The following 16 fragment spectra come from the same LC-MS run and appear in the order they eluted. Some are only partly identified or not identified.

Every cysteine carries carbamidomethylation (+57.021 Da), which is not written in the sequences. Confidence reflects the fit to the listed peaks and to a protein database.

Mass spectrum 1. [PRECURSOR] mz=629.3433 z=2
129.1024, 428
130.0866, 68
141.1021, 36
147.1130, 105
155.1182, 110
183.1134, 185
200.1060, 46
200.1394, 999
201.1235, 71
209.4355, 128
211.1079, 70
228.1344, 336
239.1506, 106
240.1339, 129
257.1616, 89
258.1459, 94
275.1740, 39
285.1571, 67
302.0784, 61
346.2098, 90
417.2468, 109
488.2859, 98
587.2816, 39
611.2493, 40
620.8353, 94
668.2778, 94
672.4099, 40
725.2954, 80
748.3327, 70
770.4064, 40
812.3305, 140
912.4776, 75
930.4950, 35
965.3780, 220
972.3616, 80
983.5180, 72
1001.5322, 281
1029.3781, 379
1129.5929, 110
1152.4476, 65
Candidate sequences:
1. KQAEEALAAAQK (confident, 99%)
PTMs: none
Molecular formula: C53H92N16O19
Matched intensity: 39%
What each peak is: y1 = 147.1130; y2 = 275.1740; y3 = 346.2098; y4 = 417.2468; y5 = 488.2859; y7 = 672.4099; y9 = 930.4950; y10 = 1001.5322; y11 = 1129.5929; b2 = 257.1616; b7 = 770.4064; b9 = 912.4776; b10 = 983.5180; y1-18 = 129.1024; y1-17 = 130.0866; y2-17 = 258.1459; b2-18 = 239.1506; b2-17 = 240.1339; precursor-17^2 = 620.8353

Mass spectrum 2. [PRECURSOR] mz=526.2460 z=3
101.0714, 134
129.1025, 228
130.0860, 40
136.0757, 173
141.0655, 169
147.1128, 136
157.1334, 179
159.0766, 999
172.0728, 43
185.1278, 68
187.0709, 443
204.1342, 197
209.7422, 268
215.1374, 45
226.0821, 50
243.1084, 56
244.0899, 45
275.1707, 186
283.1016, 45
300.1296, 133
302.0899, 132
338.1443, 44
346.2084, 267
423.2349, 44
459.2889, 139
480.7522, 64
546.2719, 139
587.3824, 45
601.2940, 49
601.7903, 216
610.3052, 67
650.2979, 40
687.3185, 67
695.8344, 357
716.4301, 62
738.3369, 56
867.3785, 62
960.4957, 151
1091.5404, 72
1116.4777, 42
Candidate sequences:
1. DAGNQMDEEKIAAGK (confident, 99%)
PTMs: none
Molecular formula: C63H105N19O26S
Matched intensity: 81%
What each peak is: y1 = 147.1128; y2 = 204.1342; y3 = 275.1707; y4 = 346.2084; y5 = 459.2889; y6 = 587.3824; y7 = 716.4301; y8^2 = 423.2349; y9 = 960.4957; y9^2 = 480.7522; y10 = 1091.5404; y10^2 = 546.2719; y11^2 = 610.3052; y13^2 = 695.8344; b2 = 187.0709; b3 = 244.0899; y1-18 = 129.1025; y1-17 = 130.0860; y11-18^2 = 601.2940; y11-17^2 = 601.7903; y13-17^2 = 687.3185; b3-18 = 226.0821; a2 = 159.0766; internal IA-28 = 157.1334; internal GN = 172.0728; internal IA = 185.1278; internal NQ = 243.1084; internal GNQ = 300.1296; immonium Q = 101.0714

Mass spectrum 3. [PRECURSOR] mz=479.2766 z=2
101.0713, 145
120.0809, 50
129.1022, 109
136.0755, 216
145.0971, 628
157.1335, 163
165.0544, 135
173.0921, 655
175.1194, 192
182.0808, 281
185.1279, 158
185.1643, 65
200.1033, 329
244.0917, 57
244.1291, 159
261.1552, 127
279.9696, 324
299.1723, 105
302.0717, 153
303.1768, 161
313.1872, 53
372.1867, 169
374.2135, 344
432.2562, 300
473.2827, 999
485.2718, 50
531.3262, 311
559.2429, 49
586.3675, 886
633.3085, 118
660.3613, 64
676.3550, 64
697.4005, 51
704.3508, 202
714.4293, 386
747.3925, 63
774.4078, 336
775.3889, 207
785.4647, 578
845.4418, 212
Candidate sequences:
1. TAAQIVAGAR (confident, 99%)
PTMs: none
Molecular formula: C40H72N14O13
Matched intensity: 61%
What each peak is: y1 = 175.1194; y3 = 303.1768; y4 = 374.2135; y5 = 473.2827; y6 = 586.3675; y7 = 714.4293; y8 = 785.4647; b2 = 173.0921; b3 = 244.1291; b4 = 372.1867; b5 = 485.2718; y7-17 = 697.4005; a2 = 145.0971; internal AQ = 200.1033; internal VAGA = 299.1723; internal AQI = 313.1872; immonium Q = 101.0713

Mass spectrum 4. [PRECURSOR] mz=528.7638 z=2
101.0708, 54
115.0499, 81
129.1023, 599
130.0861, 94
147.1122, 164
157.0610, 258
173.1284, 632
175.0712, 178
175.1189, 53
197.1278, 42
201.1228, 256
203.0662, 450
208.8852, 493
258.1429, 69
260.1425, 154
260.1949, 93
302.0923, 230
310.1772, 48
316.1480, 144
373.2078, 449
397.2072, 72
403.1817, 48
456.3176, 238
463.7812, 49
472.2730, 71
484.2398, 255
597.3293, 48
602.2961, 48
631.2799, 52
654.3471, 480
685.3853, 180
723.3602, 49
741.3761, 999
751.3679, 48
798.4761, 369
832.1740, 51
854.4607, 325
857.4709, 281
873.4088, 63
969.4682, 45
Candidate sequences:
1. SDLSGISSYK (confident, 99%)
PTMs: none
Molecular formula: C45H73N11O18
Matched intensity: 48%
What each peak is: y1 = 147.1122; y2 = 310.1772; y3 = 397.2072; y4 = 484.2398; y5 = 597.3293; y6 = 654.3471; y7 = 741.3761; y8 = 854.4607; b2 = 203.0662; b3 = 316.1480; b4 = 403.1817; y1-18 = 129.1023; y1-17 = 130.0861; y7-18 = 723.3602; a2 = 175.0712
Looks chimeric with: SLGNTIVPEK (2+, m/z 529.30): b2 = 201.1228; b3 = 258.1429; y3 = 373.2078; y4 = 472.2730; b7 = 685.3853; y8 = 857.4709

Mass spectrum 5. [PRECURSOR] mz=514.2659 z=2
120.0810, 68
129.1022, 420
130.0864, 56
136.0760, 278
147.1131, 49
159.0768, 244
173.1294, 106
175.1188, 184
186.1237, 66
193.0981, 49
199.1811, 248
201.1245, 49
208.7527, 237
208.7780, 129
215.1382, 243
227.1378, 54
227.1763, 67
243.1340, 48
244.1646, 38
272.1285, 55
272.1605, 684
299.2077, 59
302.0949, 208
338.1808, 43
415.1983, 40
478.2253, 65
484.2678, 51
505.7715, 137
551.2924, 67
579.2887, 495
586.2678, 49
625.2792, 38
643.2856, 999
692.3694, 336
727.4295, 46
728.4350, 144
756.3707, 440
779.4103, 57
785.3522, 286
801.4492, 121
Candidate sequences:
1. TGLIGTM[Oxidation]YR (confident, 99%)
PTMs: oxidation on M7
Molecular formula: C44H74N12O14S
Matched intensity: 59%
What each peak is: y1 = 175.1188; y2 = 338.1808; y4 = 586.2678; y5 = 643.2856; y6 = 756.3707; b2 = 159.0768; b3 = 272.1605; y5-64 = 579.2887; y5-18 = 625.2792; y6-64 = 692.3694; a3 = 244.1646; internal LI-28 = 199.1811; internal LI = 227.1763; immonium Y = 136.0760

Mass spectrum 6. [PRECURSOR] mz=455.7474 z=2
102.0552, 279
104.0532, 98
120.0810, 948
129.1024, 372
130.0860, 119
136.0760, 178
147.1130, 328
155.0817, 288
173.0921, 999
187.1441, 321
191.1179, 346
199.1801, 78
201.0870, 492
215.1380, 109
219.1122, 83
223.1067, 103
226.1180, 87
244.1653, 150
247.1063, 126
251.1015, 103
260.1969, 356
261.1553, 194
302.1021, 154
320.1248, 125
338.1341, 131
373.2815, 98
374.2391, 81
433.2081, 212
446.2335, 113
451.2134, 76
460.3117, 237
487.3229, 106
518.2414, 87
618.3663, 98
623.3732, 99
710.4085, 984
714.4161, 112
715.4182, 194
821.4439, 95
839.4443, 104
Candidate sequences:
1. AESYSILK (confident, 99%)
PTMs: none
Molecular formula: C41H67N9O14
Matched intensity: 56%
What each peak is: y1 = 147.1130; y2 = 260.1969; y3 = 373.2815; y4 = 460.3117; y5 = 623.3732; y6 = 710.4085; y7 = 839.4443; b2 = 201.0870; y1-18 = 129.1024; y1-17 = 130.0860; y7-18 = 821.4439; a2 = 173.0921; internal SY-28 = 223.1067; internal SY = 251.1015; internal SYS-18 = 320.1248; internal SYS = 338.1341; immonium E = 102.0552; immonium Y = 136.0760

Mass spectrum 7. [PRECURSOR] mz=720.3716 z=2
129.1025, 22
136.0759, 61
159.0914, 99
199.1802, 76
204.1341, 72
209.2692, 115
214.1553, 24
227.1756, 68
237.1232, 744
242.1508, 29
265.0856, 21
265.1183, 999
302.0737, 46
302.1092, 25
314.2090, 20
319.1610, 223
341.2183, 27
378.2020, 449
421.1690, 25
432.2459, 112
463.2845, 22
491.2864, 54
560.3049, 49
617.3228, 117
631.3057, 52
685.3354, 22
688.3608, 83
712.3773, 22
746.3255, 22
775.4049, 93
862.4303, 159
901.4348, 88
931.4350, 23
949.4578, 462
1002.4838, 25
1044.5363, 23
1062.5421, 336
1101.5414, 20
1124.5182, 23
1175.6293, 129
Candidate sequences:
1. TYILSESLDDKR (likely, 70%)
What each peak is: y7 = 862.4303; y8 = 949.4578; y9 = 1062.5421; y10 = 1175.6293; b2 = 265.1183; b3 = 378.2020; b4 = 491.2864; y9-18 = 1044.5363; b5-18 = 560.3049; a2 = 237.1232; internal IL-28 = 199.1802; internal IL = 227.1756; internal ILS = 314.2090; immonium Y = 136.0759

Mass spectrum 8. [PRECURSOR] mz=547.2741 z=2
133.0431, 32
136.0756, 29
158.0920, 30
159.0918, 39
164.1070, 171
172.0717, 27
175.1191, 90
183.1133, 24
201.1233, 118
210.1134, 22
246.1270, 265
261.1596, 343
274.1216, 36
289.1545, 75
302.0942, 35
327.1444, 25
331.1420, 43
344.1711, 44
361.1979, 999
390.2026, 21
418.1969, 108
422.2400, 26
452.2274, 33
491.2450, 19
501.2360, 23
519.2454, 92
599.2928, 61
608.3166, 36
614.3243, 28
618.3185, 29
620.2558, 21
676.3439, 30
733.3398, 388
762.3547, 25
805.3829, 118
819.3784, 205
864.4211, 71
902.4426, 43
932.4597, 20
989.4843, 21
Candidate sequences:
1. NGSNIWFQK (probable, 90%)
PTMs: none
Molecular formula: C50H72N14O14
Matched intensity: 9%
What each peak is: y3 = 422.2400; y4 = 608.3166; b2 = 172.0717; b7 = 819.3784; immonium W = 159.0918

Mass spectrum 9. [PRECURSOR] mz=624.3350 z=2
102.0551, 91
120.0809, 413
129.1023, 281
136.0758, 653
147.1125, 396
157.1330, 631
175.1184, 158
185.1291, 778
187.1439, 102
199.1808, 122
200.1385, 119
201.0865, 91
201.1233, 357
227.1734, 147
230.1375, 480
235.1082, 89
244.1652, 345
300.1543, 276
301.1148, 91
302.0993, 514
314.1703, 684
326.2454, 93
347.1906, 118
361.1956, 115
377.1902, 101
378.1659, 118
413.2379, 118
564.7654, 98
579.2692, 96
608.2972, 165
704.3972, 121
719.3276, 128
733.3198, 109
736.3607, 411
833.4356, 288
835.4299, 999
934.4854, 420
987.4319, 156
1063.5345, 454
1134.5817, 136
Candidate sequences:
1. LAEVVQNFAEK (confident, 99%)
PTMs: none
Molecular formula: C56H90N14O18
Matched intensity: 60%
What each peak is: y1 = 147.1125; y3 = 347.1906; y5 = 608.2972; y6 = 736.3607; y7 = 835.4299; y8 = 934.4854; y9 = 1063.5345; y10 = 1134.5817; b2 = 185.1291; b3 = 314.1703; b4 = 413.2379; y1-18 = 129.1023; y6-17 = 719.3276; a2 = 157.1330; internal AE = 201.0865; internal AEV = 300.1543; immonium E = 102.0551; immonium F = 120.0809

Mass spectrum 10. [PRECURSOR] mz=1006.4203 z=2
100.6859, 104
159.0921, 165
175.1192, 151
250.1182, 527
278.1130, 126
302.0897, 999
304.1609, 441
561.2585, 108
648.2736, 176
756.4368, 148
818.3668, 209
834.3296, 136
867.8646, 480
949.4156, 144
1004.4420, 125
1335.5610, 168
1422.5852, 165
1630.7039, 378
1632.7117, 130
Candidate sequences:
1. NYPSQSTDDGLWNDDER (probable, 90%)
PTMs: none
Molecular formula: C83H118N24O35
Matched intensity: 47%
What each peak is: y1 = 175.1192; y2 = 304.1609; y6 = 834.3296; y8 = 1004.4420; y12 = 1422.5852; y15^2 = 867.8646; b2 = 278.1130; a2 = 250.1182; immonium W = 159.0921

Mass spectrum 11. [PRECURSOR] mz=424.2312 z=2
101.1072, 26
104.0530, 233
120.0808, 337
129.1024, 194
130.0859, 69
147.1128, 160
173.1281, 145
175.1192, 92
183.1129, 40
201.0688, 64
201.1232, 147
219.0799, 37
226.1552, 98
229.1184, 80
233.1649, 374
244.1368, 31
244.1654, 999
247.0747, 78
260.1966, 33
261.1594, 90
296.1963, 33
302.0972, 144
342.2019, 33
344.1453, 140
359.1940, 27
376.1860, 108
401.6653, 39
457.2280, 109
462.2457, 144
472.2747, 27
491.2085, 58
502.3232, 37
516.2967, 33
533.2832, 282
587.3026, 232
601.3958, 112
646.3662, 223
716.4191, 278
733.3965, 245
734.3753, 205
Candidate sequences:
1. LFDIDPK (confident, 99%)
PTMs: none
Molecular formula: C40H62N8O12
Matched intensity: 54%
What each peak is: y1 = 147.1128; y2 = 244.1654; y3 = 359.1940; y4 = 472.2747; y5 = 587.3026; y6 = 734.3753; b2 = 261.1594; b3 = 376.1860; y1-18 = 129.1024; y1-17 = 130.0859; y2-18 = 226.1552; a2 = 233.1649; internal DI = 229.1184; internal DID = 344.1453; immonium K = 101.1072; immonium F = 120.0808
Looks chimeric with: LSIAWTR (2+, m/z 423.74): y1 = 175.1192; b2 = 201.1232; y3 = 462.2457; y4 = 533.2832; y5 = 646.3662; y6 = 733.3965

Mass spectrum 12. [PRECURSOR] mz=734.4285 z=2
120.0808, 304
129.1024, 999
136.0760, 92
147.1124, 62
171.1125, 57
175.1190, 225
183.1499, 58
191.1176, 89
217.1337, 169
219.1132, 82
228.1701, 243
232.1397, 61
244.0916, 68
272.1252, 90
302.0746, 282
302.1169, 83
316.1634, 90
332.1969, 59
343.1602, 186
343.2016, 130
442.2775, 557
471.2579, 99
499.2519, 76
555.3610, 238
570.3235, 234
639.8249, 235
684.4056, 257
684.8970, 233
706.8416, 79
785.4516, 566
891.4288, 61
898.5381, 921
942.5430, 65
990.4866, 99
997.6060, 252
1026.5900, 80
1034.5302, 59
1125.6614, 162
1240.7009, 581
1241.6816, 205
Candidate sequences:
1. VKDQVLTEIPLGR (confident, 99%)
PTMs: none
Molecular formula: C65H114N18O20
Matched intensity: 61%
What each peak is: y1 = 175.1190; y2 = 232.1397; y4 = 442.2775; y5 = 555.3610; y6 = 684.4056; y7 = 785.4516; y8 = 898.5381; y9 = 997.6060; y10 = 1125.6614; y11 = 1240.7009; y12^2 = 684.8970; b2 = 228.1701; b3 = 343.2016; b4 = 471.2579; b5 = 570.3235; b9 = 1026.5900; internal LG = 171.1125; internal DQ = 244.0916; internal DQV = 343.1602

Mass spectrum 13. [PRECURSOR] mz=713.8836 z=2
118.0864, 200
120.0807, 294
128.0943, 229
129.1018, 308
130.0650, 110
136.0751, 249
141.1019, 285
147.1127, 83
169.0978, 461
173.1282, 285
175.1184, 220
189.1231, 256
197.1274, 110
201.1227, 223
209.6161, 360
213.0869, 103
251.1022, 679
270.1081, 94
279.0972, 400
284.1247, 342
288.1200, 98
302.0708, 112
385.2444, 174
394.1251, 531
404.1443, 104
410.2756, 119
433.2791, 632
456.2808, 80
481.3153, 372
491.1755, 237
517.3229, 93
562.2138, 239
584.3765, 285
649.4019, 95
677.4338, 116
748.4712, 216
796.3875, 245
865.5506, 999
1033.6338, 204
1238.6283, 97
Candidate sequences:
1. DYDPAPAIKAPVAV (confident, 99%)
PTMs: none
Molecular formula: C66H103N15O20
Matched intensity: 68%
What each peak is: y1 = 118.0864; y2 = 189.1231; y4 = 385.2444; y5 = 456.2808; y6 = 584.3765; y9 = 865.5506; y9^2 = 433.2791; y11 = 1033.6338; y11^2 = 517.3229; b2 = 279.0972; b3 = 394.1251; b4 = 491.1755; b5 = 562.2138; a2 = 251.1022; internal PA-28 = 141.1019; internal PA = 169.0978; internal PV = 197.1274; internal DP = 213.0869; internal DPA = 284.1247; internal PAIK = 410.2756; internal PAIKA = 481.3153; immonium Y = 136.0751

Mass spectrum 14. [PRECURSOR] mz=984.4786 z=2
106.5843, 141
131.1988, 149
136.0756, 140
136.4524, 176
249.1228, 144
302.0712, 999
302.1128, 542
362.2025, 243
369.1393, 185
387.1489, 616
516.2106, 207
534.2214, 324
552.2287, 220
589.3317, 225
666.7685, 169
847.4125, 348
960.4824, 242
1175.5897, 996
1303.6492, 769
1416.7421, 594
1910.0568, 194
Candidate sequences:
1. DSTTFLQSQIEENLSGAK (probable, 90%)
PTMs: none
Molecular formula: C83H134N22O33
Matched intensity: 59%
What each peak is: y4 = 362.2025; y6 = 589.3317; y8 = 847.4125; y11 = 1175.5897; y12 = 1303.6492; y13 = 1416.7421; b5 = 552.2287; b4-18 = 387.1489; b5-18 = 534.2214; internal TF = 249.1228

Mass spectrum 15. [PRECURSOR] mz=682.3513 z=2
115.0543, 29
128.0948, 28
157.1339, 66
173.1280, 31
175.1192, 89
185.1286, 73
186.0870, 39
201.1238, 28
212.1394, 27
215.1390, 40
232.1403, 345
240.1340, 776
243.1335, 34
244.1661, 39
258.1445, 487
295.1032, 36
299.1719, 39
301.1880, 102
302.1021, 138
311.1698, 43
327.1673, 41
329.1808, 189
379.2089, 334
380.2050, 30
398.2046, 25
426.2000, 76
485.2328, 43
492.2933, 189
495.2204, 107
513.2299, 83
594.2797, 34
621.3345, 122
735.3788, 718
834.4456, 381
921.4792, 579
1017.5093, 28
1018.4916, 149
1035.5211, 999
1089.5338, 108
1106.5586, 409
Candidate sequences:
1. GSLANSVNELFGR (confident, 99%)
PTMs: none
Molecular formula: C58H94N18O20
Matched intensity: 92%
What each peak is: y1 = 175.1192; y2 = 232.1403; y3 = 379.2089; y4 = 492.2933; y5 = 621.3345; y6 = 735.3788; y7 = 834.4456; y8 = 921.4792; y9 = 1035.5211; y10 = 1106.5586; b3 = 258.1445; b4 = 329.1808; y9-18 = 1017.5093; y9-17 = 1018.4916; y10-17 = 1089.5338; b3-18 = 240.1340; b4-18 = 311.1698; b5-17 = 426.2000; b6-17 = 513.2299; a4 = 301.1880; internal LA-28 = 157.1339; internal SL-28 = 173.1280; internal LA = 185.1286; internal AN = 186.0870; internal SL = 201.1238; internal EL-28 = 215.1390; internal EL = 243.1335; internal LAN = 299.1719

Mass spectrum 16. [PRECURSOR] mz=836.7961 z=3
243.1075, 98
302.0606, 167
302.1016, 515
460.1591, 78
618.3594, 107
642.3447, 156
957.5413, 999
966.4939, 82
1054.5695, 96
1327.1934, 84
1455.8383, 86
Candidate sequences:
1. IETGQIAVNQPLSSLPELPFGGIK (possible, 60%)
What each peak is: y6 = 618.3594; y9 = 957.5413; b6 = 642.3447; b10 = 1054.5695; internal NQ = 243.1075

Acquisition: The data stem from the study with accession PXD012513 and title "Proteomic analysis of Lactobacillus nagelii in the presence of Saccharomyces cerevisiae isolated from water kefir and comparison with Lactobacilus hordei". For digestion, trypsin was used. The measurements used Q Exactive HF as the mass spectrometer and HCD for fragmentation.